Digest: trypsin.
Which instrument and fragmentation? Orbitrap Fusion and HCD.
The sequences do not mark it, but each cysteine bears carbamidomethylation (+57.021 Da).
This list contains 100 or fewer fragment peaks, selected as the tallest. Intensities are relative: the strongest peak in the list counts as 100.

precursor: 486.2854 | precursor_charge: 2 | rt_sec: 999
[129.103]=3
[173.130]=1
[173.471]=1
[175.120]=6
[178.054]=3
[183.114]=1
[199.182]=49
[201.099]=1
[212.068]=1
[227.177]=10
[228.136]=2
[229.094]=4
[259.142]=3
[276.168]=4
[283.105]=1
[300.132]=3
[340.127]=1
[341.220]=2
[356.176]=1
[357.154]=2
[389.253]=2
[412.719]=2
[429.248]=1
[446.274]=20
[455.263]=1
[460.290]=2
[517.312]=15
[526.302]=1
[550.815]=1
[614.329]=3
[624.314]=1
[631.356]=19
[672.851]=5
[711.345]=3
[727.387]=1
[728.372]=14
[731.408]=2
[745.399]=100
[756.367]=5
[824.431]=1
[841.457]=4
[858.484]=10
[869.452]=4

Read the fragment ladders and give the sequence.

The neutral mass is 970.556 Da for the 2+ precursor at m/z 486.2854.

y-ion ladder, read starting at the C-terminus, from H2O plus a proton (19.018):
y1 175.120: +156.102 = R
y2 276.168: +101.048 = T
y3 389.253: +113.085 = L/I
y4 446.274: +57.021 = G
y5 517.312: +71.038 = A
y6 631.356: +114.044 = N
y7 745.399: +114.043 = N
y8 858.484: +113.085 = L/I
MH+ exceeds the last y ion by 113.08, corresponding to L/I

b ladder (N-terminus first), start = proton (1.007):
b2 227.177: +226.170 = maybe L/I + L/I
b3 341.220: +114.043 = N
b4 455.263: +114.043 = N
b5 526.302: +71.039 = A

The matching peptide is LINNAGITR; 970.556 Da is its calculated mass. The mass differences alone cannot distinguish L from I.

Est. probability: 0.99
Explained peaks: 175.120 = y1, 199.182 = a2, 201.099 = NN-CO internal, 227.177 = b2, 228.136 = IN internal, 229.094 = NN internal, 259.142 = y2-NH3, 276.168 = y2, 300.132 = NNA internal, 341.220 = b3, 357.154 = NNAG internal, 389.253 = y3, 429.248 = y4-NH3, 446.274 = y4, 455.263 = b4, 517.312 = y5, 526.302 = b5, 614.329 = y6-NH3, 631.356 = y6, 727.387 = y7-H2O, 728.372 = y7-NH3, 745.399 = y7, 841.457 = y8-NH3, 858.484 = y8